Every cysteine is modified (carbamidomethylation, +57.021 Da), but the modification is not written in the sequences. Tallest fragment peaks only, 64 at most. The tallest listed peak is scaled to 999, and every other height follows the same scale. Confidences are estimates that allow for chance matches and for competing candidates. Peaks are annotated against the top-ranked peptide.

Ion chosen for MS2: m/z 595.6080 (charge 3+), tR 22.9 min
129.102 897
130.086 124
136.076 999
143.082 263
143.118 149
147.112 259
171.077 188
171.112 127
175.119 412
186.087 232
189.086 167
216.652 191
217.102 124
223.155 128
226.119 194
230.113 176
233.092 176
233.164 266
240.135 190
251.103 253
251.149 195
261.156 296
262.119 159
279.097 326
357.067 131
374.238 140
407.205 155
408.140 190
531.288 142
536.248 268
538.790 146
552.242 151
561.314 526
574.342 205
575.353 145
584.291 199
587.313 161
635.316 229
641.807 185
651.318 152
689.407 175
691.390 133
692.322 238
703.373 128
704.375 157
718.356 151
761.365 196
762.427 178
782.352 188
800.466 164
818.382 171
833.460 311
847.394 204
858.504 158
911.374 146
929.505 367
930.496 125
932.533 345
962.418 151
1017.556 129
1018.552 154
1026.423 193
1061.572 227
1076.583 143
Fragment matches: 136.08 = Y immonium | 175.12 = y1 | 189.09 = a2 | 240.14 = internal PAA | 408.14 = internal EYD | 561.31 = y5 | 584.29 = y10^2 | 641.81 = y11^2 | 689.41 = y6
Potential peptides:
* ESANTDAEYDKPAAFR, probability 90%
Mods: none | Chemical formula: C76H113N21O29 | Mass error: +0.5 ppm | Explained intensity: 22% | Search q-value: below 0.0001 | Species: Giardia duodenalis | Precursor neutral mass: 1783.802 Da | Order not fixed by the main ion series: E1-T5, A7-D10, P12-F15

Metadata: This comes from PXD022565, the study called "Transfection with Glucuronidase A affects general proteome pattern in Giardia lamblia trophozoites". The sample originates from Giardia duodenalis assemblage B. Sample details: strain: WBC6; material: trophozoites; genotype: wild type (untransfected); medium: modified TYI-S-33. The digesting enzyme was trypsin. Mass spectrometer: Q Exactive HF. Fragmentation method: HCD.